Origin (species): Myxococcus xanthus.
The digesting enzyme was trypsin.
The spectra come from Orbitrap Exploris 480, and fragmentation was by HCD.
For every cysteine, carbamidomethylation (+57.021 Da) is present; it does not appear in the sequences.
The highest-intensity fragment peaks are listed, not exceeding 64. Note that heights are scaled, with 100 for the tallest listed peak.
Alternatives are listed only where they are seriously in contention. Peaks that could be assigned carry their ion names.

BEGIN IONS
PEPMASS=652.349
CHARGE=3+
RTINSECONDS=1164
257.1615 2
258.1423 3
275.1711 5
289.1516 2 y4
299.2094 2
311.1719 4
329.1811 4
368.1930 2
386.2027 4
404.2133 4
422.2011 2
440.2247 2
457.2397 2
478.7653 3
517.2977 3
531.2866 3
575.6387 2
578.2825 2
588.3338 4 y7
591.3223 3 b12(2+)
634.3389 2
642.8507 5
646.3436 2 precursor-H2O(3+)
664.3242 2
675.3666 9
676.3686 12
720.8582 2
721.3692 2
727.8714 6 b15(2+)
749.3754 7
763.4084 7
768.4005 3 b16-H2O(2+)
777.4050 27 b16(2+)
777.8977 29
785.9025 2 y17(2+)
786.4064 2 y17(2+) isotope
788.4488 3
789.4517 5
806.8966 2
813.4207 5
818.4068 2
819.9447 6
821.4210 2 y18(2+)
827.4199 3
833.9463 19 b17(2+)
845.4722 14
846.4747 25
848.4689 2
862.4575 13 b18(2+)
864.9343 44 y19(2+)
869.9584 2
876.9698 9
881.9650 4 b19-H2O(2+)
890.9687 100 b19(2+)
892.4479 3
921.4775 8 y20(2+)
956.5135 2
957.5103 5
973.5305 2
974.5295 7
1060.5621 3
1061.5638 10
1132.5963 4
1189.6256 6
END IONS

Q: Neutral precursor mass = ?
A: Take the m/z, subtract 1.00728, multiply what remains by 3, and you get 1954.025 Da.

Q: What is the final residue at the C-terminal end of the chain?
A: Glycine, written G.

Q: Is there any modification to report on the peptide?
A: No, none.

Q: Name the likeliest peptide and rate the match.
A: ILSASRPGGARDEGSVLGGVG (confidence 99%)

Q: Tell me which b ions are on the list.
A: b12, b15, b16, b17, b18 and b19.